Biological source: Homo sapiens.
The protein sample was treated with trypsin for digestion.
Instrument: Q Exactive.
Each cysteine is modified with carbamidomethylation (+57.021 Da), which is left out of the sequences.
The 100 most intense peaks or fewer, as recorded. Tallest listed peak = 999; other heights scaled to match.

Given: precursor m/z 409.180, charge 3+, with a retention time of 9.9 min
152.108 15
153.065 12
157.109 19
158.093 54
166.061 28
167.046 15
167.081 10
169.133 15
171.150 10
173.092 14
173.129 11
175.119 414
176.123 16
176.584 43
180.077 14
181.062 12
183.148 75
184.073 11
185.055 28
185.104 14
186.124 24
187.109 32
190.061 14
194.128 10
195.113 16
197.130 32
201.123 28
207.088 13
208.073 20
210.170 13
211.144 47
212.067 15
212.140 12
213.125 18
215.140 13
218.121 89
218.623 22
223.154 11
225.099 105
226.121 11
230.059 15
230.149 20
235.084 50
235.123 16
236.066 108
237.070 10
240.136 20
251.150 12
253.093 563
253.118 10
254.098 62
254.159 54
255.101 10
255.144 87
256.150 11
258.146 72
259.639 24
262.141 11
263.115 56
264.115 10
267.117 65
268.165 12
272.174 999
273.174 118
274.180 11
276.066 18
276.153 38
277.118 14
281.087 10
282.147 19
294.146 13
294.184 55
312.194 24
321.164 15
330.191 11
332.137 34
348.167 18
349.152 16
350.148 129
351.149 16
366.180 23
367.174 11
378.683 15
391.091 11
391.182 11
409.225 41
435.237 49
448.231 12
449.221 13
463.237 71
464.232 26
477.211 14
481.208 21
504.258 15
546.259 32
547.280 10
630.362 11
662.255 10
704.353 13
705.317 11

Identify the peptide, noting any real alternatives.
- DHPLTCDDPR, probability 0.99

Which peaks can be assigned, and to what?
175.119 y1 | 272.174 y2 | 662.255 y5 | 253.093 b2 | 350.148 b3 | 463.237 b4 | 157.109 y1-H2O | 158.093 y1-NH3 | 255.144 y2-NH3 | 235.084 b2-H2O | 332.137 b3-H2O | 546.259 b5-H2O | 225.099 a2 | 435.237 a4 | 183.148 int. PL-CO | 197.130 int. LT-H2O | 211.144 int. PL | 215.140 int. LT | 276.066 int. CD | 294.184 int. PLT-H2O | 312.194 int. PLT | 391.091 int. CDD | 176.123 y1 isotope | 254.098 b2 isotope | 255.101 b2 2nd isotope | 256.150 y2-NH3 isotope | 273.174 y2 isotope | 274.180 y2 2nd isotope | 351.149 b3 isotope

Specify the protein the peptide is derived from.
Choriogonadotropin subunit beta variant 1 (CGB1, A6NKQ9), residues 155 to 164; it is shared, with other genes numbering 3.

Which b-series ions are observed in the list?
b2, b3 and b4.